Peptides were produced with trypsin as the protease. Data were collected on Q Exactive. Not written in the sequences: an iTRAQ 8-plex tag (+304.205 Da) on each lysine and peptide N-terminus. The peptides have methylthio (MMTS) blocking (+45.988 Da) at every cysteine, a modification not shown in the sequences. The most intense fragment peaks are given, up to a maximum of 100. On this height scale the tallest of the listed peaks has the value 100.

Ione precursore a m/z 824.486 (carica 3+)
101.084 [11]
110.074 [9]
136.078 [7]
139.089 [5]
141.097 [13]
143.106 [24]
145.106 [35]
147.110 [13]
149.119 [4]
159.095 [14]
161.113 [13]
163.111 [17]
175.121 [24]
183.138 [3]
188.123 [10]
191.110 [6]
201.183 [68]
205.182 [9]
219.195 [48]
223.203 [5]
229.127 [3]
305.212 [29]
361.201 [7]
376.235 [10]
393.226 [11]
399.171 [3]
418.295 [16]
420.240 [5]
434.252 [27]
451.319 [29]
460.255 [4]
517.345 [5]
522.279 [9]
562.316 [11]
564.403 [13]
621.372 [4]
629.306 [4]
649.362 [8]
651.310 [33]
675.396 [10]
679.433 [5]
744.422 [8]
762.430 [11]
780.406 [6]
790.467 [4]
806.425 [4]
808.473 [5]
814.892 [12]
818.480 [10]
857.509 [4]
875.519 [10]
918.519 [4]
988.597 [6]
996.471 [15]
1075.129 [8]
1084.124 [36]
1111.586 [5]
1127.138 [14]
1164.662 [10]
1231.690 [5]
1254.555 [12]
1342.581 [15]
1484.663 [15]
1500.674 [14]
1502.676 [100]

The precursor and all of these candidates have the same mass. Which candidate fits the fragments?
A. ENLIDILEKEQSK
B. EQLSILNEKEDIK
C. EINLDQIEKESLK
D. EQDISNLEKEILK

(B)
b and y ions with a match: 2 for A, 11 for B, 3 for C and 4 for D.

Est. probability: 99%
Matched peaks: 305.212 -> tag ion, 434.252 -> b1, 451.319 -> y1, 562.316 -> b2, 564.403 -> y2, 675.396 -> b3, 679.433 -> y3, 744.422 -> b4-H2O, 762.430 -> b4, 790.467 -> y4-H2O, 808.473 -> y4, 818.480 -> prec-H2O(3+), 857.509 -> b5-H2O, 875.519 -> b5, 988.597 -> b6, 1231.690 -> b8
Likely co-fragmented peptide: SAWMTDEEFAR, charge 2, m/z 823.89; its peaks: 393.226 -> y3, 649.362 -> b3, 651.310 -> y5, 780.406 -> b4, 996.471 -> b6